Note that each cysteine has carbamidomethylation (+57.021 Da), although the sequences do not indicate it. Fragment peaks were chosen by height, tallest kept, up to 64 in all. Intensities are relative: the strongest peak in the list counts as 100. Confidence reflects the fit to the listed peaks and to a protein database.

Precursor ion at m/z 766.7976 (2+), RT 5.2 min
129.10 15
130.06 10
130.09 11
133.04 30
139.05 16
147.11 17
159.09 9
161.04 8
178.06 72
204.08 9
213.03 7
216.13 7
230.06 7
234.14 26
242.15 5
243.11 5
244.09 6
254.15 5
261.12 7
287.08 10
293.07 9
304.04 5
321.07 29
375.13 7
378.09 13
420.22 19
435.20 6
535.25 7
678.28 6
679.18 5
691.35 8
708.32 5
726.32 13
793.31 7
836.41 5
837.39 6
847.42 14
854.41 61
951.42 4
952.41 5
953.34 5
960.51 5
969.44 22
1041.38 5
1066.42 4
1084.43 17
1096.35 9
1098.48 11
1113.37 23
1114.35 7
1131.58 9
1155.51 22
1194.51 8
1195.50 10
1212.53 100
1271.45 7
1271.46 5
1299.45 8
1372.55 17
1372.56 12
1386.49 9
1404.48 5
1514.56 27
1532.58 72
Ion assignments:
y1 +K: 147.11
y2 +S: 234.14
y3 +W: 420.22
y4 +D: 535.25
y5 +R: 691.35
y6 +Y: 854.41
y7 +D: 969.44
y8 +E: 1098.48
y9 +G: 1155.51
y10 +G: 1212.53
y11 +C: 1372.56
b2 +CC: 321.07
b3 +G: 378.09
b6 +GED: 679.18
b9 +YRD: 1113.37
b10 +W: 1299.45
b11 +S: 1386.49
y1-H2O: 129.10
y1-NH3: 130.09
y2-H2O: 216.13
y6-H2O: 836.41
y6-NH3: 837.39
y7-NH3: 952.41
y10-H2O: 1194.51
y10-NH3: 1195.50
b9-NH3: 1096.35
a1: 133.04
a2: 293.07
a10: 1271.46
p: 1532.58
GGE internal: 244.09
DYR internal: 435.20
W immonium: 159.09
What it could be:
- CCGGEDYRDWSK (confident)
PTMs: only the fixed ones
Elemental formula: C62H89N19O23S2
Monoisotopic mass: 1531.5820 Da
Share of listed intensity explained: 65%
Bonds covered: 11 of 11
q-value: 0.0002
Neutral mass: 1531.581 Da
Residues the ladder does not order: none

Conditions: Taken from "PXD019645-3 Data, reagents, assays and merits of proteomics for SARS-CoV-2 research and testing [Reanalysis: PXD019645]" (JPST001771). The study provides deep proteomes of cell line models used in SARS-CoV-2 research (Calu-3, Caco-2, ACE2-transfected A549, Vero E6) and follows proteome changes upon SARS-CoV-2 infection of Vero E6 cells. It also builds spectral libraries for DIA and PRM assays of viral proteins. Sample details: material: cells. Cleavage enzyme: trypsin. Spectra were acquired on Orbitrap Fusion Lumos.